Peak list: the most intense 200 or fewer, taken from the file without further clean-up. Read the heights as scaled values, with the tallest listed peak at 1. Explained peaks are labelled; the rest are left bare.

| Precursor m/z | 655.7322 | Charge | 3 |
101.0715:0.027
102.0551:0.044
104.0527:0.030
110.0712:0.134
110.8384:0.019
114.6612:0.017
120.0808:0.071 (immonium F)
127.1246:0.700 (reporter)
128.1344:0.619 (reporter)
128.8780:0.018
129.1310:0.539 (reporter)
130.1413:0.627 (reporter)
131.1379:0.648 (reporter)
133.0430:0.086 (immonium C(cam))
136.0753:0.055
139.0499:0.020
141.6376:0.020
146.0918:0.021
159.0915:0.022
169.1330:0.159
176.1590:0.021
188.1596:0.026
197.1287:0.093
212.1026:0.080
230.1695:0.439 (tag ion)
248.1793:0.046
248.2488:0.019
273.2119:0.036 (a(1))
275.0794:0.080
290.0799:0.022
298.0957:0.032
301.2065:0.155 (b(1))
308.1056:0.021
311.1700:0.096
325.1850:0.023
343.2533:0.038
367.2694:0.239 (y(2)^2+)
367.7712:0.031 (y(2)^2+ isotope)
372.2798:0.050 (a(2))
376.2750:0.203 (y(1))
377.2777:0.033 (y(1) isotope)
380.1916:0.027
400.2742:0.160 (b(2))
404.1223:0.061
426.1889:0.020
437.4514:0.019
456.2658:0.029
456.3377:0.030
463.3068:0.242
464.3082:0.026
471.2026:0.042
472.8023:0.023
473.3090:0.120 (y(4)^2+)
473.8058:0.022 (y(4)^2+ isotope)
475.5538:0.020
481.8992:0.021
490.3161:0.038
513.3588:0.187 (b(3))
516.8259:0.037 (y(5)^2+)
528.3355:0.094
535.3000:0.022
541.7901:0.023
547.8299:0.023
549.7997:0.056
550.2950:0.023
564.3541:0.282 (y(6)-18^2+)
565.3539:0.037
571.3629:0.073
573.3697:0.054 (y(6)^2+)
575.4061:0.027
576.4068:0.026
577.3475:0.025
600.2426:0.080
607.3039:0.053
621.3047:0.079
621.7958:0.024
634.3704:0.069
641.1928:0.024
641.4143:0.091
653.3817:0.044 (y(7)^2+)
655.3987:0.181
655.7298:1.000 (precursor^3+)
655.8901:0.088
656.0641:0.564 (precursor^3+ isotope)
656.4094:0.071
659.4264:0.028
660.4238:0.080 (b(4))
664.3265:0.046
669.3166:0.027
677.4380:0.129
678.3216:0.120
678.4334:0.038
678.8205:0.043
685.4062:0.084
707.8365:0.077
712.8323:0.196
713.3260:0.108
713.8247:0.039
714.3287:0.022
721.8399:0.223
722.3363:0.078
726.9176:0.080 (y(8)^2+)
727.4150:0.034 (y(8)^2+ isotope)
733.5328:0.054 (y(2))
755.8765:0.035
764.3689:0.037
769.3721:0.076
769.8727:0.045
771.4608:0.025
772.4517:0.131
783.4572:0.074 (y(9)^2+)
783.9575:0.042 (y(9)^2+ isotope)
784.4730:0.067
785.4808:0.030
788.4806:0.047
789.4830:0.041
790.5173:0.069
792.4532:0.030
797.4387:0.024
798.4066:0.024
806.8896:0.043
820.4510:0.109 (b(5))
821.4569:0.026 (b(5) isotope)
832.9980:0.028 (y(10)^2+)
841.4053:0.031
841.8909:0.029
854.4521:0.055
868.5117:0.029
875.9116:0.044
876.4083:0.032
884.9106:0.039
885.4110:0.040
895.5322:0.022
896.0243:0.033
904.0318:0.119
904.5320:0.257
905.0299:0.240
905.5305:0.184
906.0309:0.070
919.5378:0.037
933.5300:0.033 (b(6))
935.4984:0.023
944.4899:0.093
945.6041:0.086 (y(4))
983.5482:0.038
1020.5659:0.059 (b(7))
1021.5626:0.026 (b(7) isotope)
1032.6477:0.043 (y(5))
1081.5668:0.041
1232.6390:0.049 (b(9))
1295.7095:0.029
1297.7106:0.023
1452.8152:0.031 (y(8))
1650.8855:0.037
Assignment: [TMT6plex]-AVIFC[Carbamidomethyl]LSPDK[TMT6plex]K[TMT6plex] (very high, 99%)
PTMs: a TMT 6/10/11-plex tag on the N-terminus, carbamidomethylation on C5, a TMT 6/10/11-plex tag on K10 and a TMT 6/10/11-plex tag on K11
Theoretical neutral mass: 1964.1737 Da
Share of listed intensity explained: 55%
Cleavages seen: 9 of 10
Species: Gallus gallus
Residues whose order the peaks leave open: P8-D9

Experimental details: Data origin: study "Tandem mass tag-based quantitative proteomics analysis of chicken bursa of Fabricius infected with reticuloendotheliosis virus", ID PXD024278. Derived from Gallus gallus. Sample conditions: strain: specific-pathogen-free chicken; material: bursa of Fabricius; fraction: 5. Enzymatic digestion was performed using trypsin. Run on Q Exactive Plus, fragmented with HCD.